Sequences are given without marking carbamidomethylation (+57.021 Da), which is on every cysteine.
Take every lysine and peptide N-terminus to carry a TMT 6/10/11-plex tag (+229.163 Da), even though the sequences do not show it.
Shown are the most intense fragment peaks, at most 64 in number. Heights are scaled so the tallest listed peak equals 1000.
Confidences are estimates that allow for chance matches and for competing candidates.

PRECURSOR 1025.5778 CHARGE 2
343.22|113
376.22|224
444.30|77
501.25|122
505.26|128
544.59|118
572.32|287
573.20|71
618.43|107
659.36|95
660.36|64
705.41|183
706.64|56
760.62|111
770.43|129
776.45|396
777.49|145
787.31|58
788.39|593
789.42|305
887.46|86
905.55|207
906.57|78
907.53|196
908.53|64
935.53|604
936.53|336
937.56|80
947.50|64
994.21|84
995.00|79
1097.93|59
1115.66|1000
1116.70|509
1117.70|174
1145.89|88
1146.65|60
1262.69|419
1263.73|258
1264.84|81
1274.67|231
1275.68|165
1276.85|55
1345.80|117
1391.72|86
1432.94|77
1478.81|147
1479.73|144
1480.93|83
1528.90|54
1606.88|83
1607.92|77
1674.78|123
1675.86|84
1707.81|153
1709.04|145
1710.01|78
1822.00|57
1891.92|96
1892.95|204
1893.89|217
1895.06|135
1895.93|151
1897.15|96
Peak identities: 376.22: y1 +K; 505.26: y2 +E; 618.43: y3 +L; 705.41: y4 +S; 776.45: y5 +A; 905.55: y6 +E; 1115.66: y8 +PI; 1262.69: y9 +F; 1391.72: y10 +E; 1478.81: y11 +S; 1606.88: y13 +GA; 1707.81: y14 +T; 343.22: b1 +L; 444.30: b2 +T; 501.25: b3 +G; 572.32: b4 +A; 659.36: b5 +S; 788.39: b6 +E; 935.53: b7 +F; 1274.67: b10 +PIE; 1345.80: b11 +A; 1674.78: b14 +SLE; 887.46: y6-H2O; 770.43: b6-H2O; 907.53: a7; 573.20: b4 iso1; 777.49: y5 iso1; 789.42: b6 iso1; 906.57: y6 iso1; 936.53: b7 iso1; 1116.70: y8 iso1; 1263.73: y9 iso1; 1275.68: b10 iso1; 1479.73: y11 iso1; 1607.92: y13 iso1; 1675.86: b14 iso1
Assignment: LTGASEFPIEASLEK 99%
Molecular formula: C87[13C]8H154N18[15N]2O29; Theoretical neutral mass: 2049.1400 Da; Precursor mass error: +0.5 ppm; Bond coverage: 13 of 14; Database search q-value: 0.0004; Protein match: Monogalactosyldiacylglycerol synthase (PCAL00307_LOCUS4178, A0A7S3ZNR8); Position in protein: 71-85; Species: Pelagomonas calceolata; Residues whose order the peaks leave open: P8-I9

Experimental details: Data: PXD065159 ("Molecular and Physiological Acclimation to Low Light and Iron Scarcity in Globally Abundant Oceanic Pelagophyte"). Taxon: Pelagomonas calceolata. Sample conditions: strain: CCMP1756; material: cells; medium: Aquil synthetic seawater; mixed conditions: iron replete, deplete and resupply at high and low light, day and night, plus pooled reference; fraction: 9. Digestion was done with trypsin. Spectra from LTQ Orbitrap Velos, fragmentation method CID. Fragments were measured at unit resolution, so match them within 0.5 m/z.